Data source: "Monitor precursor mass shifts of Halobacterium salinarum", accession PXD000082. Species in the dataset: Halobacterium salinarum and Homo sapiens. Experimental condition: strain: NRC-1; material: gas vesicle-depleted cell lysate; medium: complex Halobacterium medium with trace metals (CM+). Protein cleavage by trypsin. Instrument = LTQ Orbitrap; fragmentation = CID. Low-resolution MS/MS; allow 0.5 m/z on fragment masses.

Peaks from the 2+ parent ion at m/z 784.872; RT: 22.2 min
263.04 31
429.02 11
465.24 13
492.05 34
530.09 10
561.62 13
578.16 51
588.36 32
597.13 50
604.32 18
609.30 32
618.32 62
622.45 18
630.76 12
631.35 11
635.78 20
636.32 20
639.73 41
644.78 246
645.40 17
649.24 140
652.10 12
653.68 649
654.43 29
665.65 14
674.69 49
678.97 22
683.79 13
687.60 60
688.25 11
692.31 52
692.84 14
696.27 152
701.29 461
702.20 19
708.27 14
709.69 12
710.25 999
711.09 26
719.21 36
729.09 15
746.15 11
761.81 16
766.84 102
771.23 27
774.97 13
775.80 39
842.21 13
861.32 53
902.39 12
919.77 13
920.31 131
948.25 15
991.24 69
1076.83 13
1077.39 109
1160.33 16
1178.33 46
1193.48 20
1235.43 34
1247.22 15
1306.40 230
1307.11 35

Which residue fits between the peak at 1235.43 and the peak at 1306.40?
The residue mass of alanine (A) is 71.04, which matches the gap of 70.97.

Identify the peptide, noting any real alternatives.
  AIHAGQAPDSETGALM [99%]

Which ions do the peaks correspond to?
263.04 (y2 +LM) | 492.05 (y5 +TGA) | 920.31 (y9) | 991.24 (y10 +A) | 578.16 (b6) | 649.24 (b7 +A) | 861.32 (b9 +PD) | 1077.39 (b11 +SE) | 1178.33 (b12 +T) | 1235.43 (b13 +G) | 618.32 (b13++) | 1306.40 (b14 +A) | 653.68 (b14++) | 710.25 (b15++ +L) | 644.78 (b14-H2O++) | 701.29 (b15-H2O++) | 775.80 (precursor-H2O++)

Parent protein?
Cystathionine alpha synthase (metB, Q9HQG7, Halobacterium salinarum), residues 18 to 33.

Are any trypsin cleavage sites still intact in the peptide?
It has none.